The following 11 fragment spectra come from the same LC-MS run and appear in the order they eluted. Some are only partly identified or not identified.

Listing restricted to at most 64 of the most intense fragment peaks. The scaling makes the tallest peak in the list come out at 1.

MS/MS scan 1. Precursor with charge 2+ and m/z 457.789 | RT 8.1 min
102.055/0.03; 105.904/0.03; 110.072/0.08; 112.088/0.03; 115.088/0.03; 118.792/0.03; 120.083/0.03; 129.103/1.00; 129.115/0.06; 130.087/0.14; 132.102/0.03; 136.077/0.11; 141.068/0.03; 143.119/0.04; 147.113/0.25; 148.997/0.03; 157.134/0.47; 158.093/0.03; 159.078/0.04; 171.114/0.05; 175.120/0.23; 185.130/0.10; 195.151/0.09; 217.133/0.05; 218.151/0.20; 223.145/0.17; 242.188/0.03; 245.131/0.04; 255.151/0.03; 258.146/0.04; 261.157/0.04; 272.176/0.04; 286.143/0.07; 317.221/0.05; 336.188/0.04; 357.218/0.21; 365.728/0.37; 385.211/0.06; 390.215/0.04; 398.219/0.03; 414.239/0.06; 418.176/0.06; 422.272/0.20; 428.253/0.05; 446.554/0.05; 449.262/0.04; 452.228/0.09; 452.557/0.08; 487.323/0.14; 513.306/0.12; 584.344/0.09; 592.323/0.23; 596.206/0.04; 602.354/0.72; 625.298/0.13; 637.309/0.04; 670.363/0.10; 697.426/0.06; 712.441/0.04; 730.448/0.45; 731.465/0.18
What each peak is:
147.113 y1 +K
317.221 y3 +GI
487.323 y5 +VA
602.354 y6 +D
730.448 y7 +K
365.728 y7++
422.272 y8++ +I
185.130 b2 +AI
428.253 b4 +KD
129.103 y1-H2O
130.087 y1-NH3
242.188 y2-H2O
584.344 y6-H2O
712.441 y7-H2O
357.218 y7-NH3++
157.134 a2
143.119 int(VA-CO)
171.114 int(VA)
286.143 int(DVA)
414.239 int(KDVA)
Proposed peptide: AIKDVAGIK
Estimated confidence: good
Alternatives: none
Molecular formula: C41H75N11O12; Explained intensity: 61%

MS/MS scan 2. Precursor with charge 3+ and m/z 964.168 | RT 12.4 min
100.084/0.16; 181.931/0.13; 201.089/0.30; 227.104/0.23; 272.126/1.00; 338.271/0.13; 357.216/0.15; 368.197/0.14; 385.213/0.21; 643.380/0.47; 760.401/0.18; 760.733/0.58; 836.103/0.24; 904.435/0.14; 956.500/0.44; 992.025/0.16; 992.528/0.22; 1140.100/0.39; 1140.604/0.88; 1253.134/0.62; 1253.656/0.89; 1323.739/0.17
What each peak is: no assignments
Proposed peptide: unknown

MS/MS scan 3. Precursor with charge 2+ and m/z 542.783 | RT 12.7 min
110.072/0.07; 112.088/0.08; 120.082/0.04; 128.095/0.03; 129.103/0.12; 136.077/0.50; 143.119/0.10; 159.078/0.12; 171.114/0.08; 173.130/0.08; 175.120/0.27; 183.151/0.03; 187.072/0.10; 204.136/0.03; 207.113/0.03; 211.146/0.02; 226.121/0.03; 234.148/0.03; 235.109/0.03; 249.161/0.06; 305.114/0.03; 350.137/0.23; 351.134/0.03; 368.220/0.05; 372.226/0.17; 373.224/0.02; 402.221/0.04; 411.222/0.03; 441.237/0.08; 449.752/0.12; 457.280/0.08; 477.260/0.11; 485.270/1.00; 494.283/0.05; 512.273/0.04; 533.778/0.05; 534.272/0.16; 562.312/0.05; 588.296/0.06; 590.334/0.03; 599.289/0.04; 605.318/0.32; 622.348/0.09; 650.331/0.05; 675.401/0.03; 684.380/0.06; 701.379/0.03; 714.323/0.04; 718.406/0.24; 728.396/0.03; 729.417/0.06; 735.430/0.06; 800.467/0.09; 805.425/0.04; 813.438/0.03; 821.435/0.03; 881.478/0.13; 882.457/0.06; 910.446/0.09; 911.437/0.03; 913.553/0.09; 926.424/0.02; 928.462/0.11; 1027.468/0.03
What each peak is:
175.120 y1 +R
494.283 y3 +YR
622.348 y4 +Q
735.430 y5 +I
368.220 y5++
449.752 y6++ +Y
485.270 y7++ +A
187.072 b2 +DA
350.137 b3 +Y
910.446 b7
477.260 y3-NH3
605.318 y4-NH3
718.406 y5-NH3
441.237 y6-NH3++
159.078 a2
882.457 a7
533.778 p-H2O++
534.272 p-NH3++
207.113 int(AY-CO)
235.109 int(AY)
112.088 Imm-R-NH3
136.077 Imm-Y
Proposed peptide: DAYIQYRR
Estimated confidence: good
Alternatives: none
Molecular formula: C48H73N15O14; Explained intensity: 63%

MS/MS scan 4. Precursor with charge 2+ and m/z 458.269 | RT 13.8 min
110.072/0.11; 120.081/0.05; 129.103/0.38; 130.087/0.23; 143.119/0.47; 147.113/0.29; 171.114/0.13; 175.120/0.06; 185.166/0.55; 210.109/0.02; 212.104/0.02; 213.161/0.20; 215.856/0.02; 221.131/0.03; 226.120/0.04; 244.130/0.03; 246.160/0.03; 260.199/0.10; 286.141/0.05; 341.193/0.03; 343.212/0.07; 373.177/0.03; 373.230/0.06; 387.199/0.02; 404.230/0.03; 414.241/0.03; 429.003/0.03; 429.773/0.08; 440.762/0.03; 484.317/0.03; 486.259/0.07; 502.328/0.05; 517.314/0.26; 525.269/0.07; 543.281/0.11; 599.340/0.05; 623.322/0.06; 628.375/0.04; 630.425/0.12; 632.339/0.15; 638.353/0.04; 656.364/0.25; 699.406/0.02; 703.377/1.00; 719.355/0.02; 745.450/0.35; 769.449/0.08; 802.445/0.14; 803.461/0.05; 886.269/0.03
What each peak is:
175.120 y1 +R
404.230 y3 +QT
517.314 y4 +I
632.339 y5 +D
703.377 y6 +A
802.445 y7 +V
213.161 b2 +LV
387.199 y3-NH3
185.166 a2
Proposed peptide: LVADIQTR
Estimated confidence: good
Alternatives: none
Molecular formula: C39H70N12O13; Explained intensity: 39%
Another precursor seems to contribute: GLDKEILK (2+), giving y1 147.113, b2 171.114, y2 260.199, b3 286.141, y4 502.328, b5 543.281, y5 630.425, b6 656.364, y6 745.450, b7 769.449

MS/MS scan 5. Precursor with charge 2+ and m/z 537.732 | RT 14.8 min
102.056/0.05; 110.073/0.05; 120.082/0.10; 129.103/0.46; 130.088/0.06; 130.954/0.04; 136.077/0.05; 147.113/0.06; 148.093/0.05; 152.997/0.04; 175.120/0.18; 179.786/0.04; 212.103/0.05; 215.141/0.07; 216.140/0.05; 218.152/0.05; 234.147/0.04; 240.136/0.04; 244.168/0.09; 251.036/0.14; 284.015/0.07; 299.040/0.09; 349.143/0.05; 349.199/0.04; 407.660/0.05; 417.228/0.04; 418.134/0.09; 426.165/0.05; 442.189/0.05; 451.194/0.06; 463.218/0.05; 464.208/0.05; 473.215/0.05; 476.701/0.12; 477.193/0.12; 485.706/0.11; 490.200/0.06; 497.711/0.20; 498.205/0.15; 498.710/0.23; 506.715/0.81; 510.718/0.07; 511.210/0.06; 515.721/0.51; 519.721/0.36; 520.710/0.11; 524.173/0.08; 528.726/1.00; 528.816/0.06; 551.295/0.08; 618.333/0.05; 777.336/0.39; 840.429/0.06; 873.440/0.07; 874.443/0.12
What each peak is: no assignments
Proposed peptide: no peptide assigned

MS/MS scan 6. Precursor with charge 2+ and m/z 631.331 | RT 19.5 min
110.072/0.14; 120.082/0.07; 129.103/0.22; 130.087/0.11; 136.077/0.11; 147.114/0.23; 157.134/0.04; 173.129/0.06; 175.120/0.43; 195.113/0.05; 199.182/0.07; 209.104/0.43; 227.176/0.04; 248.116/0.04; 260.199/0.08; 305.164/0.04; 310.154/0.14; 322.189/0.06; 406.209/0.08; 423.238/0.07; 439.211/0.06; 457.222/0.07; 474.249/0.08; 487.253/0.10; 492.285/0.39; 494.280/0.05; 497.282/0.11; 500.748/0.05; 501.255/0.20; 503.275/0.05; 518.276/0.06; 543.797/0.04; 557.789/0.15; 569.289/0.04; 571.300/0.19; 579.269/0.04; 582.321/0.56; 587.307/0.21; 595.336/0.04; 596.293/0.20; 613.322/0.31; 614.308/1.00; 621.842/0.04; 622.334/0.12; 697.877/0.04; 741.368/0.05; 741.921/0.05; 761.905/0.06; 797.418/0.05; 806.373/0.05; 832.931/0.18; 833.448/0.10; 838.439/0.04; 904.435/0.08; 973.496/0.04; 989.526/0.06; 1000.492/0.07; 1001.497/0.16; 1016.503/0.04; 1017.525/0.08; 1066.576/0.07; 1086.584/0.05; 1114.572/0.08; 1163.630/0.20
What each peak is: no assignments
Proposed peptide: not identified

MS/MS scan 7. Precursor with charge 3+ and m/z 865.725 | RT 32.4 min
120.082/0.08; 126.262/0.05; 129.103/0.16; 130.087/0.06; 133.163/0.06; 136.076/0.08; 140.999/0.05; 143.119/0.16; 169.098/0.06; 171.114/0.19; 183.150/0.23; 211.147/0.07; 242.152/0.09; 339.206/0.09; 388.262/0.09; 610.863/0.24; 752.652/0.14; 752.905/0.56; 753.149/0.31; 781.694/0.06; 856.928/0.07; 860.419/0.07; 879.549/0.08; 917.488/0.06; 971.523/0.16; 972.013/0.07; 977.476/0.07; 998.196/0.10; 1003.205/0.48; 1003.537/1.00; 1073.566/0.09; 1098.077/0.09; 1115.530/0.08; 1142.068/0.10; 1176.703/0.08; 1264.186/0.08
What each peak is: no assignments
Proposed peptide: no reliable match

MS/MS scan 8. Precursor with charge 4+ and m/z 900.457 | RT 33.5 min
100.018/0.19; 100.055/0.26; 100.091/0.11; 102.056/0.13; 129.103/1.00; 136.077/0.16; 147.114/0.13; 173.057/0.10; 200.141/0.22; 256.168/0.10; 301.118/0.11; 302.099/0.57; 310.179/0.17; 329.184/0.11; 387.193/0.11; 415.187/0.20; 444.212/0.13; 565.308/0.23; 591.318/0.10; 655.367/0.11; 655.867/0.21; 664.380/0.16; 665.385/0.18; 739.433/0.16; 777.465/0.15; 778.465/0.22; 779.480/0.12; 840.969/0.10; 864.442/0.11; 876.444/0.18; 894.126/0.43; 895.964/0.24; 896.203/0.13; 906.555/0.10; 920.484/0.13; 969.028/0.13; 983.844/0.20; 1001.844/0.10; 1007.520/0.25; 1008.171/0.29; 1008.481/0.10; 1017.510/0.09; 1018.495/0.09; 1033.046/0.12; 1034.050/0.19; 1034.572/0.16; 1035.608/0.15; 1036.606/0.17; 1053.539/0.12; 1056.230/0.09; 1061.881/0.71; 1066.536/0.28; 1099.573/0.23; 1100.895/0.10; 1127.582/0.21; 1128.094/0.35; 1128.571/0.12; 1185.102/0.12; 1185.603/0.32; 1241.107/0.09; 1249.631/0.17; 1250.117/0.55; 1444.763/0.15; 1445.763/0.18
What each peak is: no assignments
Proposed peptide: unassigned

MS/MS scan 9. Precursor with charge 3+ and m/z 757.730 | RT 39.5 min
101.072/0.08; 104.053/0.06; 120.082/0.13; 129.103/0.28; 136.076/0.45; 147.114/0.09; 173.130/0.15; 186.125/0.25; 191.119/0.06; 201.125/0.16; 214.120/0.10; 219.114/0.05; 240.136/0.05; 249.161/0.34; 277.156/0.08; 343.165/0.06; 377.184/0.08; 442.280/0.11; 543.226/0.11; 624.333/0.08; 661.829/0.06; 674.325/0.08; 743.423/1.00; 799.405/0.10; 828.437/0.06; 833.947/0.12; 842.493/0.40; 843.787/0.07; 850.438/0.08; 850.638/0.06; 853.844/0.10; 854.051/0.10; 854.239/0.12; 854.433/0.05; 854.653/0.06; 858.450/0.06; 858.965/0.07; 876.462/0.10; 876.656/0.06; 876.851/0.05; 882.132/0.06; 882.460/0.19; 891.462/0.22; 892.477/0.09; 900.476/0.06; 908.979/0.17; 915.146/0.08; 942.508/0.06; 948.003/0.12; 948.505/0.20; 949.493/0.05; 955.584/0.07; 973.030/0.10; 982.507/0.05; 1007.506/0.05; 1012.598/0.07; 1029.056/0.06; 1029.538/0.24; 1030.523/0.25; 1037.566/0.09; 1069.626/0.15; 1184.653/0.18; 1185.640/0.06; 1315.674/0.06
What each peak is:
833.947 y15++
891.462 y16++ +D
948.003 y17++ +I
1029.538 y18++ +Y
214.120 b2 +NV
377.184 b3 +Y
828.437 y7-H2O
942.508 y8-NH3
882.460 y16-H2O++
186.125 a2
120.082 Imm-F
136.076 Imm-Y
948.505 y17++ isotope
Proposed peptide: NVYIDTSSTLAFIDDATLRR
Estimated confidence: tentative
Alternatives: none
Another precursor seems to contribute: SLMDGGIVPGFPLGR (2+), giving b2 201.125, y4 442.280, b7 674.325, y7 743.423, y8 842.493, y9 955.584, y10 1012.598, y11 1069.626, y12 1184.653

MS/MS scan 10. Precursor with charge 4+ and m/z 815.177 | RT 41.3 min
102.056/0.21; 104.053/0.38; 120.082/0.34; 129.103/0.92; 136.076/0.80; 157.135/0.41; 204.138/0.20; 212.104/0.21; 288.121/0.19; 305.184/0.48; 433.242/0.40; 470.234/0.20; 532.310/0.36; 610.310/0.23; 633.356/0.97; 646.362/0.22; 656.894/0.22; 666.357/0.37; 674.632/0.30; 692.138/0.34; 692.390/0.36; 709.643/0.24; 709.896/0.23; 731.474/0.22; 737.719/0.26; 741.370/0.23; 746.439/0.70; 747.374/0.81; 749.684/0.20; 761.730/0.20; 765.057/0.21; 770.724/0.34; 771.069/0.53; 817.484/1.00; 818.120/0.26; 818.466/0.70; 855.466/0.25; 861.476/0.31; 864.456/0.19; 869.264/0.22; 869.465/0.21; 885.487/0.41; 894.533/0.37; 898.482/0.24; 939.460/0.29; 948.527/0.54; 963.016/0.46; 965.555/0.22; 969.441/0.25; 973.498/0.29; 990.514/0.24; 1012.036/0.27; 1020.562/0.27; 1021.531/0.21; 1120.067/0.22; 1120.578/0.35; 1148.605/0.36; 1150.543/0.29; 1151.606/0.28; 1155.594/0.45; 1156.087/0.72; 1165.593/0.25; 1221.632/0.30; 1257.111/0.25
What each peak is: no assignments
Proposed peptide: unknown

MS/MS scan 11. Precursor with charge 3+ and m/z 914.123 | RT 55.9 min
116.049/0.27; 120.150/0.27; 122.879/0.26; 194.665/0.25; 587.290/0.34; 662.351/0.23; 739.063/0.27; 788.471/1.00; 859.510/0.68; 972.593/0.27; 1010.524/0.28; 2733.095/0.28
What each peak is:
788.471 y8
859.510 y9 +A
972.593 y10 +L
587.290 b6
Proposed peptide: GVAEMVGFMTGMEIDAELAPFAAALAK
Estimated confidence: tentative
Alternatives: none

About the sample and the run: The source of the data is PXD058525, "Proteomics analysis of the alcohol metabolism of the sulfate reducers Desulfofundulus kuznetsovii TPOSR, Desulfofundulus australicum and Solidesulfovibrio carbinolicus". Experimental condition: material: cells; genotype: wild type; treatment: electron donor: ethanol; dose: 20 mM; medium: sulfate basal medium with cobalt and vitamin B12; time: mid-exponential phase. Proteolysis was carried out with trypsin. Acquisition details: instrument Orbitrap Exploris 480, fragmentation HCD.